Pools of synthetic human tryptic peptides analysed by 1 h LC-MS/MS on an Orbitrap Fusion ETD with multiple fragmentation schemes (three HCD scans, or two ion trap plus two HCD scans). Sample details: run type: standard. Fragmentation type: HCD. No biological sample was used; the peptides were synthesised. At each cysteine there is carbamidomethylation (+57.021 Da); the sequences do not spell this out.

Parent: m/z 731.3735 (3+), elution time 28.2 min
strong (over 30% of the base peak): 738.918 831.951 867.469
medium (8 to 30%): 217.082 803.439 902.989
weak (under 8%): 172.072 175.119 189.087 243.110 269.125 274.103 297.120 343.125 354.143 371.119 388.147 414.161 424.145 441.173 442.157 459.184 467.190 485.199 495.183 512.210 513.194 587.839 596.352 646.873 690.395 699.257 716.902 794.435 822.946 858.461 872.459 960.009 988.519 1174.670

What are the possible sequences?
1. SEGNAAGEPSTPGGPRPLLTGAR	99%

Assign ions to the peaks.
172.07 internal GN, 175.12 y1, 189.09 a2, 217.08 b2, 243.11 internal GNA, 274.10 b3, 371.12 b4-NH3, 388.15 b4, 441.17 b5-H2O, 442.16 b5-NH3, 459.18 b5, 512.21 b6-H2O, 513.19 b6-NH3, 587.84 y12-NH3++, 596.35 y12++, 646.87 y13++, 690.40 y14++, 699.26 b8-NH3, 738.92 y15++, 794.44 y16-H2O++, 803.44 y16++, 822.95 y17-H2O++, 831.95 y17++, 858.46 y18-H2O++, 867.47 y18++, 902.99 y19++, 960.01 y20++, 988.52 y21++, 1174.67 y12-NH3

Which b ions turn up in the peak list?
b2, b3, b4 and b5.

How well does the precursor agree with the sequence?
Using the theoretical m/z of 731.3733, one obtains an error of +0.2 ppm.

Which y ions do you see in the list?
y1, y12, y13, y14, y15, y16, y17, y18, y19, y20 and y21.